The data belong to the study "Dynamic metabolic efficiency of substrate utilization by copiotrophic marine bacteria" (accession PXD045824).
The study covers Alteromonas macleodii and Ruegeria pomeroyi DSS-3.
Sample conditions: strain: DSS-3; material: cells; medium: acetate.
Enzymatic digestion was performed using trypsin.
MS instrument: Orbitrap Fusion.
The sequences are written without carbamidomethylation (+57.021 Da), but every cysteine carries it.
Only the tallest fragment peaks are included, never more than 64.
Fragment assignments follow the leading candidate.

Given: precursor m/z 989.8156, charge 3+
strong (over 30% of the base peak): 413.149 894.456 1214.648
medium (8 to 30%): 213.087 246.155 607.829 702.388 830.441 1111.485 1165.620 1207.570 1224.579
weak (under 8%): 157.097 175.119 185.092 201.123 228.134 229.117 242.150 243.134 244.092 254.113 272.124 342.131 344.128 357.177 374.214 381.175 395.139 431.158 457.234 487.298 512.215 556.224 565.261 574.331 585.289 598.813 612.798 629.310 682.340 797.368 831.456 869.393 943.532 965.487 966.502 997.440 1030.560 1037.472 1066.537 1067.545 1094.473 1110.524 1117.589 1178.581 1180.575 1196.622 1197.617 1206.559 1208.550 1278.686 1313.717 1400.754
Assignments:
- y1, 175.119
- y2, 246.155
- y3, 374.214
- y4, 487.298
- y5, 574.331
- y6, 702.388
- y7, 830.441
- y8, 943.532
- y9, 1030.560
- y10, 1117.589
- y11, 1214.648
- y11++, 607.829
- y12, 1313.717
- y13, 1400.754
- b3, 242.150
- b7, 682.340
- b8, 797.368
- b10, 997.440
- b11, 1111.485
- b12, 1224.579
- y11-NH3, 1197.617
- b6-H2O, 565.261
- b11-NH3, 1094.473
- b12-H2O, 1206.559
- internal PS-CO, 157.097
- internal PS, 185.092
- internal SL, 201.123
- internal PD, 213.087
- internal NL, 228.134
- internal EN, 244.092
- internal PSS-H2O, 254.113
- internal PSS, 272.124
- internal PED, 342.131
- internal PDM, 344.128
- internal ENL, 357.177
- internal PDMS, 431.158
- internal PEDVD, 556.224
Best candidate: LAGPEDVDAENLPDMSVPSSLQQSLQAR, 99%
Modified residues: none
Theoretical neutral mass: 2966.4291 Da
Mass error: -1.4 ppm
Bonds covered: 19 of 27
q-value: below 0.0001
Species: Ruegeria pomeroyi
Measured neutral mass: 2966.425 Da